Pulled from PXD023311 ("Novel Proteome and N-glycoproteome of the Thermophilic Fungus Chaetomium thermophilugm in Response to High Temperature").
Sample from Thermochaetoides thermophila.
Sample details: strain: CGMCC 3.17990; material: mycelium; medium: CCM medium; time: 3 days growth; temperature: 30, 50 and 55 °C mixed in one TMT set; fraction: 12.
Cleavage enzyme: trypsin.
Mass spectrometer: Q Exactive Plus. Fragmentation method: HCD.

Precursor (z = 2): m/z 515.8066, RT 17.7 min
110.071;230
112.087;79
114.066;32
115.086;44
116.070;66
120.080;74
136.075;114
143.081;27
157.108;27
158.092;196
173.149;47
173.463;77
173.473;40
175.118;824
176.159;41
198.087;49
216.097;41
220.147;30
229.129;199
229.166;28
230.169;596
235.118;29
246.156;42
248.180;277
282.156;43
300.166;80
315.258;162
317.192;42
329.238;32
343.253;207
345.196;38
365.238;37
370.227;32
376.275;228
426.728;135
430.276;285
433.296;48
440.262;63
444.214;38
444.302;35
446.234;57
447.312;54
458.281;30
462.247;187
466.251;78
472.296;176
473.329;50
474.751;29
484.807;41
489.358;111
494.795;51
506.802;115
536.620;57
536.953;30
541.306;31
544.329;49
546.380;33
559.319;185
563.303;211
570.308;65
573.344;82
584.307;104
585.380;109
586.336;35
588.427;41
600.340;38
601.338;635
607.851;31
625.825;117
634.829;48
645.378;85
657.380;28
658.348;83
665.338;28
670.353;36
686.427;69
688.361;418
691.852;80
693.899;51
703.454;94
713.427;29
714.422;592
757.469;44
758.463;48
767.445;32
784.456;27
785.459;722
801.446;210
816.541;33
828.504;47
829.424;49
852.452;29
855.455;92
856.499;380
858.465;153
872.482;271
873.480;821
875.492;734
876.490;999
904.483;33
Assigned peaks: 175.118 -> y1, 246.156 -> y2, 317.192 -> y3, 430.276 -> y4, 559.319 -> y5, 688.361 -> y6, 343.253 -> b1, 472.296 -> b2, 601.338 -> b3, 714.422 -> b4, 785.459 -> b5, 856.499 -> b6, 157.108 -> y1-H2O, 158.092 -> y1-NH3, 229.129 -> y2-NH3, 300.166 -> y3-NH3, 541.306 -> y5-H2O, 670.353 -> y6-H2O, 767.445 -> b5-H2O, 315.258 -> a1, 444.302 -> a2, 573.344 -> a3, 686.427 -> a4, 757.469 -> a5, 828.504 -> a6, 506.802 -> precursor-H2O++, 112.087 -> imm(R-NH3), 230.169 -> intact tag
Plausible peptides:
1. [+229.1629]-LEELAAR: possible, 50%
2. [+229.1629]-IEELAAR: possible, 50%